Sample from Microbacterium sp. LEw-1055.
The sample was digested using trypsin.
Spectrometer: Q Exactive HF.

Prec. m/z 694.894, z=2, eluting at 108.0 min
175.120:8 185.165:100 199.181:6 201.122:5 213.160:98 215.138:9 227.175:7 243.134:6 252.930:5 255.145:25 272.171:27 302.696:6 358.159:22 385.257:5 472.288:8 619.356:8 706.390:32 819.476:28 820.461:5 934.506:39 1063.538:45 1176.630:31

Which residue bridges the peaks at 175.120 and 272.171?
Between the peaks lies a gap of 97.051, matching proline (P), for which the residue mass is 97.053.

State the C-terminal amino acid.
R, arginine.

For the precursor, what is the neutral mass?
M = (m/z − 1.00728) × 2 = 1387.773 Da.

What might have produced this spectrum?
VLIEDLSFSLPR
Posterior probability: 99%

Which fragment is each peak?
175.120 (y1) | 272.171 (y2) | 385.257 (y3) | 472.288 (y4) | 619.356 (y5) | 706.390 (y6) | 819.476 (y7) | 934.506 (y8) | 1063.538 (y9) | 1176.630 (y10) | 213.160 (b2) | 255.145 (y2-NH3) | 185.165 (a2) | 199.181 (int LI-CO) | 201.122 (int LS) | 215.138 (int IE-CO) | 227.175 (int LI) | 243.134 (int IE) | 358.159 (int IED)

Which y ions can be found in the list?
y1, y2, y3, y4, y5, y6, y7, y8, y9 and y10.

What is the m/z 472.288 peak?
That's y4 at m/z 472.288, in other words the last 4 residues (SLPR), charge 1+.